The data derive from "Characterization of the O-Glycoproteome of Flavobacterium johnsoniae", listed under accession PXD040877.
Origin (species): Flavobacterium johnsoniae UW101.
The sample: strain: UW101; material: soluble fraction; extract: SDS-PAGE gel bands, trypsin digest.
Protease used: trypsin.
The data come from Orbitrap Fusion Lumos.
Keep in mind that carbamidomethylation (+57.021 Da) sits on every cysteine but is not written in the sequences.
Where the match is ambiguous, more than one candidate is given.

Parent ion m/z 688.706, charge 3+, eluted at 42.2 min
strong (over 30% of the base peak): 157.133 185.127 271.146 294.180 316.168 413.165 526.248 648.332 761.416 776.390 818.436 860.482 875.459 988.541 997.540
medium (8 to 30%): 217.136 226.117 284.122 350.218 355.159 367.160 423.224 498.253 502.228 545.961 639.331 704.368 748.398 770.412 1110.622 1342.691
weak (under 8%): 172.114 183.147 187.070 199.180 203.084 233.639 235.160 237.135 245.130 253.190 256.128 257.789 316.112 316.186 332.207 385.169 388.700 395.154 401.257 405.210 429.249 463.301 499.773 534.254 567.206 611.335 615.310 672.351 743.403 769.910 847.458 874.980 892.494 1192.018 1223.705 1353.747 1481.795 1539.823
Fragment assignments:
m/z 294.18: y2 +FK
m/z 423.22: y3 +E
m/z 648.33: y5 +PQ
m/z 761.42: y6 +L
m/z 860.48: y7 +V
m/z 997.54: y8 +H
m/z 1110.62: y9 +I
m/z 1223.71: y10 +I
m/z 1481.80: y12 +EE
m/z 769.91: y13^2 +G
m/z 818.44: y14^2 +P
m/z 874.98: y15^2 +L
m/z 185.13: b2 +LA
m/z 316.17: b3 +M
m/z 429.25: b4 +L
m/z 405.21: y3-H2O
m/z 534.25: y4-NH3
m/z 743.40: y6-H2O
m/z 157.13: a2
m/z 401.26: a4
m/z 187.07: internal-GE
m/z 203.08: internal-AM
m/z 217.14: internal-ML-CO
m/z 226.12: internal-PQ
m/z 237.14: internal-HV
m/z 245.13: internal-ML
m/z 284.12: internal-PGE
m/z 316.11: internal-GEE
m/z 350.22: internal-IHV
m/z 355.16: internal-PQE
m/z 413.17: internal-PGEE
m/z 463.30: internal-IIHV
m/z 502.23: internal-PQEF
m/z 526.25: internal-PGEEI
m/z 639.33: internal-PGEEII
m/z 770.41: y13^2 13C
Proposed peptide: LAMLPGEEIIHVLPQEFK
Estimated confidence: 99%
Formula: C96H154N22O26S
Intensity explained: 71%
Cleavages seen: 13 of 17
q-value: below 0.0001
Species: Flavobacterium johnsoniae